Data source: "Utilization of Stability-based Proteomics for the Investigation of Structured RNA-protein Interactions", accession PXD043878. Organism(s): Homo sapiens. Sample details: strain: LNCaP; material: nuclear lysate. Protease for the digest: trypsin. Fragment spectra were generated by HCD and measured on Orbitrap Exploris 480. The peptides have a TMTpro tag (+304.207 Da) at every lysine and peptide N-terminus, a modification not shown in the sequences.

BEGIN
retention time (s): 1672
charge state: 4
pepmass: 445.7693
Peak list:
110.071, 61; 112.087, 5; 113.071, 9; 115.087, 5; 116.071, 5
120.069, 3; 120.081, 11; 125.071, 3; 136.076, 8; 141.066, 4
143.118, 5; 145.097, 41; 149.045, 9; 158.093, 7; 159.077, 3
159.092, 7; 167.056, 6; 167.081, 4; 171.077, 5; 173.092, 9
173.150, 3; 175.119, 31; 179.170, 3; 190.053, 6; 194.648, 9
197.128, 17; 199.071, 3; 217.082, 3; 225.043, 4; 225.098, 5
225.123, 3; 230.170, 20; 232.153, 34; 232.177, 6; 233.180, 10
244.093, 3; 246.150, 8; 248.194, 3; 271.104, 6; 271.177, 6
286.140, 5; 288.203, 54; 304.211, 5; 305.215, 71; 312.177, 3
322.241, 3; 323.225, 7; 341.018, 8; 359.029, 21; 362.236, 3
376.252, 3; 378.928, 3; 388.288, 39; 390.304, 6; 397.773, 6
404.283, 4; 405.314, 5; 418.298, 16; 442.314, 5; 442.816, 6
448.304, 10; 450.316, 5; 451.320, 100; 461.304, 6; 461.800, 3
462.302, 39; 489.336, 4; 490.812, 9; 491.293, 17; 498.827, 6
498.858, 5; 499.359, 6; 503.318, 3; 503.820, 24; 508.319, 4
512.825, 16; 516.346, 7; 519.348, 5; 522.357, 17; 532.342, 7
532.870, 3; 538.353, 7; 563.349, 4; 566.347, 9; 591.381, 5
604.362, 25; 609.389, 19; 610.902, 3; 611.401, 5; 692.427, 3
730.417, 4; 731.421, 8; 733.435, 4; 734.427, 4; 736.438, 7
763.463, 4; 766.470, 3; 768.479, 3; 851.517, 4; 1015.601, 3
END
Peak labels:
y1 +K: 451.32
y2 +A: 522.36
y3 +S: 609.39
b1 +W: 491.29
b2^2 +K: 462.30
b3^2 +T: 512.83
y3-H2O: 591.38
y4-CH4SO: 692.43
b3-H2O^2: 503.82
Imm-W: 159.09
whole tag: 305.22
Proposed sequence: WKTM[Oxidation]SAK - 99%
PTMs: oxidation on M4 | Formula: C62[13C]21H137N13[15N]6O20S | Calculated mass: 1779.0535 Da | Precursor mass error: -3.0 ppm | Cleavages seen: 6 of 6 | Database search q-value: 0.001 | Measured neutral mass: 1779.048 Da